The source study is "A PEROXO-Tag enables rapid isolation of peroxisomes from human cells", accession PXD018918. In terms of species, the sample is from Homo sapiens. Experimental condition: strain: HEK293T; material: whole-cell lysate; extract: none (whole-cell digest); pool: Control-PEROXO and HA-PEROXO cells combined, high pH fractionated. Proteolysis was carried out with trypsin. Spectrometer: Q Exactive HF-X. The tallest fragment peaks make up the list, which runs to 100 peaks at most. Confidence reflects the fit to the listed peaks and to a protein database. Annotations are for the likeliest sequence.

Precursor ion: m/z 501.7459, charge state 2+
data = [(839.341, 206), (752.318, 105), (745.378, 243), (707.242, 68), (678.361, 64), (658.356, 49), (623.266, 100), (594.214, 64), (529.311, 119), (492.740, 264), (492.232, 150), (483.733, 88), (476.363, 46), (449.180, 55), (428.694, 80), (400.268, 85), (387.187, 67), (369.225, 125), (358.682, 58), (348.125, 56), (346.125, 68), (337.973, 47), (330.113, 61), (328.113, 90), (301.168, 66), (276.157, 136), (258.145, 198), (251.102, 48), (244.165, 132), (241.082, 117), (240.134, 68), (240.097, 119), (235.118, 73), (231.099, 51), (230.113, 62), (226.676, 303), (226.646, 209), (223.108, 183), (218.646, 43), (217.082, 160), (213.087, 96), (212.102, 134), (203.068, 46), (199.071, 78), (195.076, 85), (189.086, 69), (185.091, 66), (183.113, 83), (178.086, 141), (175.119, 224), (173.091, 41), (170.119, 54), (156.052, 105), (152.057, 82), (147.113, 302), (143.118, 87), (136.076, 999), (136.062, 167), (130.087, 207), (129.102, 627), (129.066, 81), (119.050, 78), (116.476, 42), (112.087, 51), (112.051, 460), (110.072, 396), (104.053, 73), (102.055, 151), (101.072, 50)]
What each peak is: y1 = 147.113, y2 = 244.165, y3 = 400.268, y4 = 529.311, y5 = 658.356, y6 = 745.378, b7 2+ = 428.694, y1-H2O = 129.102, y1-NH3 = 130.087, b2-H2O = 240.097, b2-NH3 = 241.082, b3-NH3 = 328.113, a1 = 101.072, a2 = 230.113, prec-H2O 2+ = 492.740, int ESE = 346.125, imm. E = 102.055, imm. R-NH3 = 112.087
Peptide: QESEERPK 0.99
Modifications: none
Molecular formula: C40H67N13O17
Calculated mass: 1001.4778 Da
Error: -0.5 ppm
Bonds covered: 6 of 7
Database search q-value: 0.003
Protein match: Heat shock 70 kDa protein 4 (HSPA4, P34932)
Neutral mass: 1001.477 Da
Order taken from the database: Q1-E2